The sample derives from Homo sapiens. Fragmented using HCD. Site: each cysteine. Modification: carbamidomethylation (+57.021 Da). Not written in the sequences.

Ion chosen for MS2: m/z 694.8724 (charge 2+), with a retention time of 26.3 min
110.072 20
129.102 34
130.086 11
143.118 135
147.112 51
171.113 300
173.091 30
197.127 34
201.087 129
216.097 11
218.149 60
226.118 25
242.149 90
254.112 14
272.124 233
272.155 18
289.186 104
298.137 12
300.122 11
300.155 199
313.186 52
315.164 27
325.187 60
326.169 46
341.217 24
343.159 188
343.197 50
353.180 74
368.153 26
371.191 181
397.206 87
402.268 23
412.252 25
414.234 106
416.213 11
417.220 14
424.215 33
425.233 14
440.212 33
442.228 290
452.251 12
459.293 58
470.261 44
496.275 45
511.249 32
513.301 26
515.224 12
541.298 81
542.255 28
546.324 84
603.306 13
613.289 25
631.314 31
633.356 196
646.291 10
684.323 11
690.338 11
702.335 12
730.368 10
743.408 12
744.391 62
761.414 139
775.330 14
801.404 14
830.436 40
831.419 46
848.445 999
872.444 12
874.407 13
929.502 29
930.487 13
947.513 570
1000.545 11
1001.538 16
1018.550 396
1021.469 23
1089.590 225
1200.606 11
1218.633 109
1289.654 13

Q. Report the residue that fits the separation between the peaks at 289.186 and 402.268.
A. Peak-to-peak difference 113.082; matches leucine or isoleucine (L/I), residue mass 113.084.

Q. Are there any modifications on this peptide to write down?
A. No modification to report.

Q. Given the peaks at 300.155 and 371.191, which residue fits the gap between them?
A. The distance between the peaks is 71.036, which fits the residue mass of alanine (A), 71.037.

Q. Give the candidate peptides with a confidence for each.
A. VAEAAVSQSSGLAAK (confidence 99%)

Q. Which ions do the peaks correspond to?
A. y9 at 848.45 | y10 at 947.51 | y11 at 1018.55 | b2 at 171.11 | b5 at 442.23 | int AEA at 272.12 | y12 at 1089.59 | b3 at 300.16 | y7 at 633.36 | int AEAA at 343.16 | b4 at 371.19 | y8 at 761.41 | a2 at 143.12 | int AE at 201.09 | y13 at 1218.63 | a5 at 414.23 | y3 at 289.19 | int AAV at 242.15 | y6 at 546.32 | b6 at 541.30 | b4-H2O at 353.18 | y8-NH3 at 744.39 | y2 at 218.15 | y5 at 459.29 | int GLAA at 313.19 | y1 at 147.11 | a4 at 343.20 | y9-NH3 at 831.42 | y9-H2O at 830.44 | y1-H2O at 129.10 | b5-H2O at 424.22 | int AE-CO at 173.09 | y10-H2O at 929.50 | int VSQ at 315.16 | a6 at 513.30 | y4 at 402.27 | int AEA-H2O at 254.11 | y10-NH3 at 930.49 | y8-H2O at 743.41 | y9-NH3^2+ at 416.21 | y11-H2O at 1000.55 | int SQ at 216.10 | y1-NH3 at 130.09

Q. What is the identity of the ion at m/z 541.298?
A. The ion b6 gives the peak at m/z 541.298; it corresponds to the first 6 residues (VAEAAV), charge 1+.

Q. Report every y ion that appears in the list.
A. y1, y2, y3, y4, y5, y6, y7, y8, y9, y10, y11, y12 and y13.

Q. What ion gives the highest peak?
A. m/z 848.445 is labelled y9, which refers to the last 9 residues (SQSSGLAAK), charge 1+.

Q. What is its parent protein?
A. Core histone macro-H2A.2 (MACROH2A2, Q9P0M6), residues 257 to 271.